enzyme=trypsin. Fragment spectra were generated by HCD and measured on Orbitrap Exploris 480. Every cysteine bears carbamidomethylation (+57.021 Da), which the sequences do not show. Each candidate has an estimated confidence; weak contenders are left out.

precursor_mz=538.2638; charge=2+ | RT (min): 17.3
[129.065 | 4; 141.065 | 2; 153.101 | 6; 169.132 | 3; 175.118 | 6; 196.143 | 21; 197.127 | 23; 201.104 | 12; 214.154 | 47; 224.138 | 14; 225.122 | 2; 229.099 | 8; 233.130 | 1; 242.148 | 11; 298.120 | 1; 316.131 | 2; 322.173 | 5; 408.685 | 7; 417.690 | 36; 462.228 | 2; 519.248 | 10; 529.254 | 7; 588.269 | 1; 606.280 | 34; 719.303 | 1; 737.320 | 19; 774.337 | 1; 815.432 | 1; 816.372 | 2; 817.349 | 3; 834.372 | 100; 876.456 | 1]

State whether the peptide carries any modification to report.
None to report.

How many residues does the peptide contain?
The peptide has 10 residues.

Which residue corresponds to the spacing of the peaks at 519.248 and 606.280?
They sit 87.032 apart, and that matches serine (S) (residue mass 87.032).

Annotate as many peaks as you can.
175.118 (y1); 462.228 (y4); 519.248 (y5); 606.280 (y6); 737.320 (y7); 834.372 (y8); 417.690 (y8^2+); 242.148 (b2); 588.269 (y6-18); 719.303 (y7-18); 817.349 (y8-17); 408.685 (y8-18^2+); 224.138 (b2-18); 225.122 (b2-17); 322.173 (b3-17); 214.154 (a2); 529.254 (prec-18^2+); 201.104 (int PM-28); 229.099 (int PM); 298.120 (int PMS-18); 316.131 (int PMS)

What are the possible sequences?
QLPMSGSAER
Match confidence: 0.99

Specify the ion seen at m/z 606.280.
The annotation at m/z 606.280 is y6, which stands for the last 6 residues (SGSAER), charge 1+.